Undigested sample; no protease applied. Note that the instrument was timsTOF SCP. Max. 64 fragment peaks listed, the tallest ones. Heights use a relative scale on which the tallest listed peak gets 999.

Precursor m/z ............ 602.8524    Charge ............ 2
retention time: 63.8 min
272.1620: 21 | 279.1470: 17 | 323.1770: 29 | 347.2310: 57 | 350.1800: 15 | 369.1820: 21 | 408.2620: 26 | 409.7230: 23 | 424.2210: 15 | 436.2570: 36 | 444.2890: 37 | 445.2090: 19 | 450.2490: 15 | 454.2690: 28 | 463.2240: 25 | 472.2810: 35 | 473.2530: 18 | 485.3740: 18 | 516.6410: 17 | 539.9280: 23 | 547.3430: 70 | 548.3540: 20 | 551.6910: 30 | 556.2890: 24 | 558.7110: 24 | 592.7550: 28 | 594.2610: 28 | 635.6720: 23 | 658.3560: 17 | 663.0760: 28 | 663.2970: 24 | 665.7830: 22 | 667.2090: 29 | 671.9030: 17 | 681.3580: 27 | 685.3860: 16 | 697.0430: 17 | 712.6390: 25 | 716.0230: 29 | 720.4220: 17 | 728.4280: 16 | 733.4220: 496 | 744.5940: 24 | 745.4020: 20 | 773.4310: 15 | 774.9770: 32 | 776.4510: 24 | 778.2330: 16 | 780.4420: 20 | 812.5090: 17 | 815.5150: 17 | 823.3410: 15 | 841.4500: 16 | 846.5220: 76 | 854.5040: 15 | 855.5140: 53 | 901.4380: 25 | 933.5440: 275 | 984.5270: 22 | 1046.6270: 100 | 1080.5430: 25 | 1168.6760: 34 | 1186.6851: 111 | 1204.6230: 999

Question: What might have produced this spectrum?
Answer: GTISLWSIISK - 0.99

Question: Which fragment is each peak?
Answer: 272.1620 -> b3, 347.2310 -> y3, 444.2890 -> a5, 454.2690 -> b5-H2O, 472.2810 -> b5, 547.3430 -> y5, 548.3540 -> y5 13C, 658.3560 -> b6, 733.4220 -> y6, 745.4020 -> b7, 846.5220 -> y7, 933.5440 -> y8, 1046.6270 -> y9

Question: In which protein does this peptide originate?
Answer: Vacuole membrane protein 1 (VMP1, Q96GC9), residues 176 to 186.

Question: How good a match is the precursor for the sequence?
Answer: Since the calculated m/z is 602.8504, the error works out to +3.3 ppm.

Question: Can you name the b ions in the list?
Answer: b3, b5, b6 and b7.